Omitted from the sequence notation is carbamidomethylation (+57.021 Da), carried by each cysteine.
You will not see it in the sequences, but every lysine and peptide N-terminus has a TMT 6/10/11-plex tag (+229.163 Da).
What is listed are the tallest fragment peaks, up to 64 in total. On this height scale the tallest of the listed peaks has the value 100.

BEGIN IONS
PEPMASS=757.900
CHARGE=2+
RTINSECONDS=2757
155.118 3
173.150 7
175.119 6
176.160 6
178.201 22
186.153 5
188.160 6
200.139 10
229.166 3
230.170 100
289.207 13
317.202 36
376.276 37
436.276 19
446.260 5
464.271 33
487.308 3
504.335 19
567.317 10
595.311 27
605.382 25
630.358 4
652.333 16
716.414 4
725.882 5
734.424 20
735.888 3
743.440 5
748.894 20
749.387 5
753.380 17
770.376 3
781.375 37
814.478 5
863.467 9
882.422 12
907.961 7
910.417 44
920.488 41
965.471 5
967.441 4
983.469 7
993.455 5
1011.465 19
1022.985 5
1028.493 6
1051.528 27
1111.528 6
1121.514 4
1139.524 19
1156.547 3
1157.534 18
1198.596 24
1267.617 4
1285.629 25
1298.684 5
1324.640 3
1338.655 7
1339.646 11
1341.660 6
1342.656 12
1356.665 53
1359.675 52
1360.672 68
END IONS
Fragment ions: 376.276 y1 +K, 504.335 y2 +Q, 605.382 y3 +T, 734.424 y4 +E, 863.467 y5 +E, 920.488 y6 +G, 1051.528 y7 +M, 1198.596 y8 +F, 317.202 b1 +S, 464.271 b2 +F, 595.311 b3 +M, 652.333 b4 +G, 781.375 b5 +E, 910.417 b6 +E, 1011.465 b7 +T, 1139.524 b8 +Q, 487.308 y2-NH3, 716.414 y4-H2O, 446.260 b2-H2O, 993.455 b7-H2O, 1121.514 b8-H2O, 289.207 a1, 436.276 a2, 567.317 a3, 753.380 a5, 882.422 a6, 983.469 a7, 1111.528 a8, 748.894 prec-H2O++, 749.387 prec-NH3++, 230.170 cleaved tag
Top candidate: SFMGEETQK [0.99]
PTMs: only the fixed ones
Theoretical neutral mass: 1513.7852 Da
Matched intensity: 63%
Precursor neutral mass: 1513.785 Da
Order not fixed by the main ion series: none

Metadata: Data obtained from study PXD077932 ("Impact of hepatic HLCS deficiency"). Source organism: Mus musculus. Sample conditions: run type: fraction series; material: liver; genotype: Hlcs floxed; time: 24 h fasted; tmt mix: eGFP-injected control and iCre-injected Hlcs liver knockout; fraction: 3. Proteins were proteolysed with trypsin. Spectra were acquired by HCD fragmentation; the instrument was Orbitrap Fusion Lumos.